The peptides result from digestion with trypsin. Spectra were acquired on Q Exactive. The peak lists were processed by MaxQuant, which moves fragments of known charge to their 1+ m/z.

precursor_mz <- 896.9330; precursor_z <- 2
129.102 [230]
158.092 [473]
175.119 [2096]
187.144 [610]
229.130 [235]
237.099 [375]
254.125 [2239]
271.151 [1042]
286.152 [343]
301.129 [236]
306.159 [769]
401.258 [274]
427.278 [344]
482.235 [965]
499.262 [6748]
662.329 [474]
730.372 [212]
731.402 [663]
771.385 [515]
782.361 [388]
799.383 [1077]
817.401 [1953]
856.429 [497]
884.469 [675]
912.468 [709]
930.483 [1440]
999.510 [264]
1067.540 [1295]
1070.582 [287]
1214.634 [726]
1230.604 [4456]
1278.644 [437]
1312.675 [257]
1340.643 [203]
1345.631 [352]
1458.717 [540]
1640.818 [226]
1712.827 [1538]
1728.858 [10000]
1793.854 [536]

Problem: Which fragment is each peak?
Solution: 175.12 -> y1, 306.16 -> y2, 271.15 -> b2, 499.26 -> b4, 662.33 -> b5, 799.38 -> b6, 912.47 -> b7, 999.51 -> b8, 158.09 -> y1-NH3, 730.37 -> y6-CH4SO, 817.40 -> y7-CH4SO, 930.48 -> y8-CH4SO, 1067.54 -> y9-CH4SO, 1230.60 -> y10-CH4SO, 1345.63 -> y11-CH4SO, 1458.72 -> y12-CH4SO, 254.13 -> b2-NH3, 482.24 -> b4-NH3, 782.36 -> b6-NH3, 771.39 -> a6, 884.47 -> a7

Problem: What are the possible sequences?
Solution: NRLDYHISVQNM(ox)MR
Assignment confidence: 0.95
Close rivals: NRLDYHISVQNMM(ox)R - 0.05

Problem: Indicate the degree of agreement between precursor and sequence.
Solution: By calculation the m/z is 896.9327, which means an error of +0.3 ppm.

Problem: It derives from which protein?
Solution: ATP synthase peripheral stalk subunit b, mitochondrial (Atp5pb, Q9CQQ7), residues 195 to 208.